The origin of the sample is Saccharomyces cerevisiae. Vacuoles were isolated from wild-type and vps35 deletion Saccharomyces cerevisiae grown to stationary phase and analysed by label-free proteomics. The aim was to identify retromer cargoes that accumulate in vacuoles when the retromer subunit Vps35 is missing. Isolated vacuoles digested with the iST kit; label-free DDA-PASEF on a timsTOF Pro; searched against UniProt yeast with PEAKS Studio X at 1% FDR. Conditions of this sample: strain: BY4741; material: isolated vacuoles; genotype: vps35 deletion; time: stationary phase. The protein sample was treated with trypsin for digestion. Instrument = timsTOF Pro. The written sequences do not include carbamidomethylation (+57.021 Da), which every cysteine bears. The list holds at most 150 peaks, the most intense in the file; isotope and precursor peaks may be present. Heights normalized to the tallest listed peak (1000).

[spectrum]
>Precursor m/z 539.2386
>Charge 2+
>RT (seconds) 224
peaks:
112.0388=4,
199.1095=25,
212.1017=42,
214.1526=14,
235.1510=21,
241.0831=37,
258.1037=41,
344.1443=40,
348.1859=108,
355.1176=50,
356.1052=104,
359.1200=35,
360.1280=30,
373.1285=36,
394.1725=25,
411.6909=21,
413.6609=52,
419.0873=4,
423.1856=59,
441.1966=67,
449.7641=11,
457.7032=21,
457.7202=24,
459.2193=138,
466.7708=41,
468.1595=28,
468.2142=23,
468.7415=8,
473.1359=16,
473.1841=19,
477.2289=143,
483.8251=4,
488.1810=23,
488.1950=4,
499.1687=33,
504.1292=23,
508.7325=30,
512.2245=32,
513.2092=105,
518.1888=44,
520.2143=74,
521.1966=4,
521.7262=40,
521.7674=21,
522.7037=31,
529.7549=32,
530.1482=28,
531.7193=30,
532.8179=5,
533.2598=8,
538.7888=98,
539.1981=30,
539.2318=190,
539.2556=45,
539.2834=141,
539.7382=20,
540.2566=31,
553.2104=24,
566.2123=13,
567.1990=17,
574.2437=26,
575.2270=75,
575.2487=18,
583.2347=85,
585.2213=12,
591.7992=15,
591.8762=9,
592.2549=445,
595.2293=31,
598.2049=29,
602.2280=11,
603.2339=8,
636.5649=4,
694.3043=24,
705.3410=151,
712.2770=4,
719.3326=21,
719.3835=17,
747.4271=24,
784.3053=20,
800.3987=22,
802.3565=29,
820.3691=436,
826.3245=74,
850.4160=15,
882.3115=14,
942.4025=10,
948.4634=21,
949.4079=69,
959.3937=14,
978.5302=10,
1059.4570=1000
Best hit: QEDLDENSK - 99%
Modifications: none
Explained intensity: 42%
From protein: Bromodomain-containing factor 1 (BDF1, P35817)
Protein positions: 112-120
Labelled peaks:
241.08 b2-NH3
258.10 b2
344.14 internal DLD
348.19 y3
355.12 b3-H2O
356.11 b3-NH3
359.12 internal DEN
373.13 b3
459.22 y4-H2O
468.21 b4-H2O
473.18 internal EDLD
477.23 y4
574.24 y5-H2O
575.23 y5-NH3
575.25 y5-H2O isotope
583.23 b5-H2O
592.25 y5
705.34 y6
712.28 b6-H2O
802.36 y7-H2O
820.37 y7
826.32 b7-H2O
949.41 y8